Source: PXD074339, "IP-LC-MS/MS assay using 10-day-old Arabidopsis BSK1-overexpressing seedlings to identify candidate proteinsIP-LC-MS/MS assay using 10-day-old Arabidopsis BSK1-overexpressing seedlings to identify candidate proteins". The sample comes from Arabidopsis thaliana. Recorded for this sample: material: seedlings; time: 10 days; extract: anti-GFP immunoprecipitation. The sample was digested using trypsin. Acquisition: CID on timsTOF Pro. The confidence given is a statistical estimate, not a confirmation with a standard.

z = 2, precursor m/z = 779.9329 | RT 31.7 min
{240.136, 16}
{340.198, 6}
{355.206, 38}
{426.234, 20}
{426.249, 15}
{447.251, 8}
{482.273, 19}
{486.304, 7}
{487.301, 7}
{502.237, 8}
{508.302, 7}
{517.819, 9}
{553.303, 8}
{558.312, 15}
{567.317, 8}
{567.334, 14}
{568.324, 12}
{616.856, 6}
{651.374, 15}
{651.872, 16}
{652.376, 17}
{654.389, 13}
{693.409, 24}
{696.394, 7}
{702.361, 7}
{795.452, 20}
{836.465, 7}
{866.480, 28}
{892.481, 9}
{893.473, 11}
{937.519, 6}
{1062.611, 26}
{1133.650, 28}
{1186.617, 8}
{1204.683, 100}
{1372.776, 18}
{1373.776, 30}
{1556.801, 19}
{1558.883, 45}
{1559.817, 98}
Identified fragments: 355.21 y_4+; 426.23 y_5+ +A; 693.41 y_8+ +PVA; 795.45 b_9+; 866.48 b_10+ +A; 482.27 b_11++ +P; 1062.61 b_12+ +V; 1133.65 b_13+ +A; 567.32 b_13++; 1204.68 b_14+ +A; 651.37 b_15++ +P; 1372.78 b_16+ +A; 240.14 y_3-H2O+; 558.31 b_13-H2O++; 1558.88 prec+; 651.87 b_15++ isotope; 652.38 b_15++ 2nd isotope; 1373.78 b_16+ isotope
Call: LAKGPGGDVAPVAAPAPA (prob. 90%)
Mods: none
Elemental formula: C70H115N19O21
Mass error: -0.2 ppm
Explained intensity: 62%
Bonds covered: 8 of 17
Neutral mass: 1557.851 Da
Specificity: one end was not made by the enzyme